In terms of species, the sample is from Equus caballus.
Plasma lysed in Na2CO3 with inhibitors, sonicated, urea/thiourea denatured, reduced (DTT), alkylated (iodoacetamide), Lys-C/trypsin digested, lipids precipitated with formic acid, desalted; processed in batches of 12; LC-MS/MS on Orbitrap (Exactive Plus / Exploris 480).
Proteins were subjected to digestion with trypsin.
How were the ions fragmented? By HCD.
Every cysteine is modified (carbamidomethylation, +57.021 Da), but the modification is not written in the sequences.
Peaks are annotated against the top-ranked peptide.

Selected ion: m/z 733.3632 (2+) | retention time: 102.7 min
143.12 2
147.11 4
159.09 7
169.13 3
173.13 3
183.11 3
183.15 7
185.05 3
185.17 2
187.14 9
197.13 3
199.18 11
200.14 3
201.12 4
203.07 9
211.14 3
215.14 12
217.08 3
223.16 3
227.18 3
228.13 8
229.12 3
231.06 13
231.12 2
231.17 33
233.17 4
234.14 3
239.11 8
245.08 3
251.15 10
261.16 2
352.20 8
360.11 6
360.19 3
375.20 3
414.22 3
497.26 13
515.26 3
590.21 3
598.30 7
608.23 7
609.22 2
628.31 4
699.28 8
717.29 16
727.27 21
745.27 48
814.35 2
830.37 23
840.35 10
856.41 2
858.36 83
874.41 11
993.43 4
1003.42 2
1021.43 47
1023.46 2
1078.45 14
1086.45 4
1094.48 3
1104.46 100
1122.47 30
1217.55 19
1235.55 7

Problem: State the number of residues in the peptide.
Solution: It has 12 residues.

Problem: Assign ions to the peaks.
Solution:
231.17 → y(2)
231.06 → b(2)
360.11 → b(3)
608.23 → b(5)
745.27 → b(6)
858.36 → b(7)
1021.43 → b(8)
1122.47 → b(9)
1235.55 → b(10)
590.21 → b(5)-H2O
727.27 → b(6)-H2O
840.35 → b(7)-H2O
1003.42 → b(8)-H2O
1104.46 → b(9)-H2O
1217.55 → b(10)-H2O
203.07 → a(2)
717.29 → a(6)
830.37 → a(7)
993.43 → a(8)
1094.48 → a(9)
187.14 → int. TL-CO
197.13 → int. TL-H2O
199.18 → int. LI-CO
215.14 → int. TL
217.08 → int. DE-CO
223.16 → int. HL-CO
227.18 → int. LI
239.11 → int. TH
245.08 → int. DE
251.15 → int. HL
352.20 → int. THL
414.22 → int. HLY

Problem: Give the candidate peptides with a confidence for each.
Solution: DDEFTHLYTLIV [firm, 99%]

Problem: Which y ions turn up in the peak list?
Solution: y2.

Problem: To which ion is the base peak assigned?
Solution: The peak at m/z 1104.46 comes from b(9)-H2O, that is, the first 9 residues (DDEFTHLYT), charge 1+ after loss of water.

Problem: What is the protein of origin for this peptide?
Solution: Calreticulin (A0A9L0RBQ7), residues 165 to 176; number of other genes with the same peptide: 1.

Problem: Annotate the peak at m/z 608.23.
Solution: For m/z 608.23, the assignment is b(5): the first 5 residues (DDEFT), charge 1+.